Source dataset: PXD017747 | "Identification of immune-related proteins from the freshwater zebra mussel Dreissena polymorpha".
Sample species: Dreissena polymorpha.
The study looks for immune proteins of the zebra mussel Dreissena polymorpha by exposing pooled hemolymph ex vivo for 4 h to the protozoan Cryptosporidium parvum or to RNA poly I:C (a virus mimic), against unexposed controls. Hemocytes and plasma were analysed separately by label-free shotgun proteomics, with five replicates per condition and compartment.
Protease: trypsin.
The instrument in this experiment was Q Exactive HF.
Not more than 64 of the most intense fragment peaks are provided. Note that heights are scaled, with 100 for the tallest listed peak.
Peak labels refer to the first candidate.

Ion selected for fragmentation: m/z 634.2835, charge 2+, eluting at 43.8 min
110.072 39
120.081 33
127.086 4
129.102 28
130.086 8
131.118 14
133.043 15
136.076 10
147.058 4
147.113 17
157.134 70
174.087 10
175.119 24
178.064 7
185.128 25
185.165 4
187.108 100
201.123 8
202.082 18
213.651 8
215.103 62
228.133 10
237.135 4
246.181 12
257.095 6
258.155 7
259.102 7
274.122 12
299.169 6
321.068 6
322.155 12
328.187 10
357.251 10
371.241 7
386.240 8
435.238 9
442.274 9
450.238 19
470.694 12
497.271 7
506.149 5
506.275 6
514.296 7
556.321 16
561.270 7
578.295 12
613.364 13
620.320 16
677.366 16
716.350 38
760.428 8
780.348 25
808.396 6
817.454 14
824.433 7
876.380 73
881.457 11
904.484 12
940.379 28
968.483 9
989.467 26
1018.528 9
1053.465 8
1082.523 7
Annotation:
175.119: y1 +R
322.155: y2 +M[Oxidation]
435.238: y3 +I
506.275: y4 +A
620.320: y5 +N
780.348: y6 +C[Carbamidomethyl]
940.379: y7 +C[Carbamidomethyl]
470.694: y7 2+
1053.465: y8 +I
215.103: b2 +DV
328.187: b3 +I
258.155: y2-CH4SO
371.241: y3-CH4SO
442.274: y4-CH4SO
556.321: y5-CH4SO
716.350: y6-CH4SO
876.380: y7-CH4SO
989.467: y8-CH4SO
187.108: a2
506.149: internal-C[Carbamidomethyl]C[Carbamidomethyl]NA
133.043: imm C(cam)
Possible peptides:
1) DVIC[Carbamidomethyl]C[Carbamidomethyl]NAIM[Oxidation]R - 0.99
Theoretical neutral mass: 1266.5519 Da; Precursor mass error: +0.4 ppm; Matched intensity: 48%; Backbone bonds with an ion: 8 of 9; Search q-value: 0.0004; Measured neutral mass: 1266.552 Da; Order not fixed by the main ion series: D1-V2
Further peaks fit a co-eluting peptide: ALNSGFVQGM[Oxidation]VK/2 at m/z 633.83, with y1 147.113, b2 185.128, y2 246.181, b3 299.169, y4 450.238, y5 578.295, y6 677.366, y7 824.433, y8 881.457, y9 968.483, y10 1082.523